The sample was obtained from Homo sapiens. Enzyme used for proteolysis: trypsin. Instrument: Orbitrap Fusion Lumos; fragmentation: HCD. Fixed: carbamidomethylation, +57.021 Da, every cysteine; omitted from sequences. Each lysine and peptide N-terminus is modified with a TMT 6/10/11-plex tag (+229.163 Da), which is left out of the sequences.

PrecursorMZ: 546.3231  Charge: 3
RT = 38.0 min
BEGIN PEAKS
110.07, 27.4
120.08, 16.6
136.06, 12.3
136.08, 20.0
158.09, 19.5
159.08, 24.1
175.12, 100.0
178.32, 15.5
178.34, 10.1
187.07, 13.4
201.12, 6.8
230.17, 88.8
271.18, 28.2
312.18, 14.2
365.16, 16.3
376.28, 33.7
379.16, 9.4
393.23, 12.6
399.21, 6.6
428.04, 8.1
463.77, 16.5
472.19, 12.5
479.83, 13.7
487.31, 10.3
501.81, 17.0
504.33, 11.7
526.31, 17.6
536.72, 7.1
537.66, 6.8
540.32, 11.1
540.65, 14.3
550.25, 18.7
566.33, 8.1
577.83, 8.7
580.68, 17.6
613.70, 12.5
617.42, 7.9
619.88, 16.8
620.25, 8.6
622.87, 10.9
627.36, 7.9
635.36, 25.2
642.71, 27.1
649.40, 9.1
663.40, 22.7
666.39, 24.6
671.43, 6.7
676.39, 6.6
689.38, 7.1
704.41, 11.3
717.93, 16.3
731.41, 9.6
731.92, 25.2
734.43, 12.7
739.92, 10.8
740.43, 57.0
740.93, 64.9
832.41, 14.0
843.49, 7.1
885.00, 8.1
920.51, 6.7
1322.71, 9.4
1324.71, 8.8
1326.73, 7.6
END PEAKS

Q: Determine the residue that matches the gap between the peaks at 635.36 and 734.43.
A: Measured gap 99.07 versus residue mass 99.07: a match to valine (V).

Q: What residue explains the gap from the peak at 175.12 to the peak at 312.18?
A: With a residue mass of 137.06, histidine (H) matches the gap of 137.06.

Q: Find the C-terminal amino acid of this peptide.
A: It is arginine (R).

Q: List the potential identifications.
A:
* YIEVFKSHR 0.99

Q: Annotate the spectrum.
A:
mz,ion
175.12,y1
312.18,y2
399.21,y3
501.81,y6^2
566.33,y7^2
622.87,y8^2
393.23,b1
635.36,b3
734.43,b4
619.88,b6^2
663.40,b7^2
731.92,b8^2
158.09,y1-17
540.32,precursor-18^3
540.65,precursor-17^3
110.07,H immonium
120.08,F immonium
136.08,Y immonium
230.17,tag ion

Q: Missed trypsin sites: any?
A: 1, after K6.

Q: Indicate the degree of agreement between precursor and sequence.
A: Calculation gives m/z 546.3240, hence an error of -1.7 ppm.

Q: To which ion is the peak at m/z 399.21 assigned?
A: The peak at m/z 399.21 belongs to y3, i.e. the last 3 residues (SHR), charge 1+.